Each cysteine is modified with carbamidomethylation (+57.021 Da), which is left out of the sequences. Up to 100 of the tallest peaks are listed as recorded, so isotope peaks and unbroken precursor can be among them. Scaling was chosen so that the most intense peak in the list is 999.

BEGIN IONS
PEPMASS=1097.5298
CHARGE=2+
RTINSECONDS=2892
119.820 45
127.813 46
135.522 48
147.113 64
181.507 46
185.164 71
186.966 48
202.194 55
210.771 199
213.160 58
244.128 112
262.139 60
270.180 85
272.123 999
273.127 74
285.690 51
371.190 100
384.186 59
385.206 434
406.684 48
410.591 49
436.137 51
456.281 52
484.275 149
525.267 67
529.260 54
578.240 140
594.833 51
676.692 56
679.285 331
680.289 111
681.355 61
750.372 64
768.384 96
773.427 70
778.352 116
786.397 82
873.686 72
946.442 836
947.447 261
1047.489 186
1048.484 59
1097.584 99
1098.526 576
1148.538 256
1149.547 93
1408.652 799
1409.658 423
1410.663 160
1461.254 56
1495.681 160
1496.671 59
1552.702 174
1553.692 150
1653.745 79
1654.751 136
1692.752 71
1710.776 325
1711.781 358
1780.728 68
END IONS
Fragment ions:
147.11 → y1
185.16 → int(VI-CO)
213.16 → int(VI)
244.13 → a3
262.14 → y2
270.18 → int(GVI)
272.12 → b3
273.13 → b3 isotope
371.19 → int(TTPA)
385.21 → b4
456.28 → a5
484.28 → b5
578.24 → y5
679.29 → y6
680.29 → y6 isotope
681.36 → b8-H2O
768.38 → b9-H2O
778.35 → y7
786.40 → b9
946.44 → y9
947.45 → y9 isotope
1047.49 → y10
1048.48 → y10 isotope
1148.54 → y11
1149.55 → y11 isotope
1408.65 → y13
1409.66 → y13 isotope
1410.66 → y13 2nd isotope
1495.68 → y14
1496.67 → y14 isotope
1552.70 → y15
1653.75 → y16
1654.75 → y16 isotope
1692.75 → y17-H2O
1710.78 → y17
1711.78 → y17 isotope
Shortlist:
#1 DGVIVGTGSPYTTPAVTSNDDK (prob. 0.99)
Chemical formula: C93H148N24O37
Calculated mass: 2193.0437 Da
Precursor mass error: +0.6 ppm
Explained intensity: 78%
Cleavages seen: 15 of 21
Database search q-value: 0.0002
Residues the ladder does not order: D1-V3, P10-Y11, P14-A15, S18-D20

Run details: Sample origin: Actinia fragacea. Sample conditions: extract: SDT buffer protein extract, trypsin digest. Enzyme used for proteolysis: trypsin. Recorded on Q Exactive HF.